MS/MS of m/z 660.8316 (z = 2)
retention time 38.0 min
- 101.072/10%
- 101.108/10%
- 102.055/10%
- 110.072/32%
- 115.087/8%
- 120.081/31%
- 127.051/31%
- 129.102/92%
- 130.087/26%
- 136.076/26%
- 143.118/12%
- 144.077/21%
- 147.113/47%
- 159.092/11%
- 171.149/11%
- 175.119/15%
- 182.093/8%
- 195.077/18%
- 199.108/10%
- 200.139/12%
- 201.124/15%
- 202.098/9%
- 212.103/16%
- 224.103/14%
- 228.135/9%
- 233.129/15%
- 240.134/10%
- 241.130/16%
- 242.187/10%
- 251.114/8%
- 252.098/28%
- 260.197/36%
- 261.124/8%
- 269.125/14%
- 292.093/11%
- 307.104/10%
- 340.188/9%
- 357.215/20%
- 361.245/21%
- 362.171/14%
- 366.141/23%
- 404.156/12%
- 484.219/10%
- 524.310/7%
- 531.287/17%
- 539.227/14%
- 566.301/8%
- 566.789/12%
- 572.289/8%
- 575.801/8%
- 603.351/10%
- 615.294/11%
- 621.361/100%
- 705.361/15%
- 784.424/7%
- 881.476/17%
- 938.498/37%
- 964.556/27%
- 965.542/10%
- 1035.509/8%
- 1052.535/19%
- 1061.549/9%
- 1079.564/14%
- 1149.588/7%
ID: (+57.02)-NPNGPYPYTLK (65%); other (35%)
Observed mass: 1319.649 Da
Fragment matches:
ion	m/z
K immonium	101.11
y1-H2O	129.10
y1-NH3	130.09
Y immonium	136.08
a1	144.08
y1	147.11
internal PN	212.10
internal PY-CO	233.13
a2	241.13
y2-H2O	242.19
b2-H2O	251.11
b2-NH3	252.10
y2	260.20
internal PY	261.12
b2	269.13
y3	361.25
internal PYT	362.17
b3-NH3	366.14
y4	524.31
y10-H2O++	566.30
y10-NH3++	566.79
y5-H2O	603.35
y5	621.36
y6	784.42
y7	881.48
y8	938.50
y9-NH3	1035.51
y9	1052.54
y10	1149.59

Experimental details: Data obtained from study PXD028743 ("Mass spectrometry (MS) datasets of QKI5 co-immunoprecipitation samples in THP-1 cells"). Sample organism: Homo sapiens. Experimental condition: strain: THP-1; material: nuclear lysate; treatment: anti-QKI5 immunoprecipitation. Enzyme used for proteolysis: trypsin. Instrument: Q Exactive; fragmentation: HCD.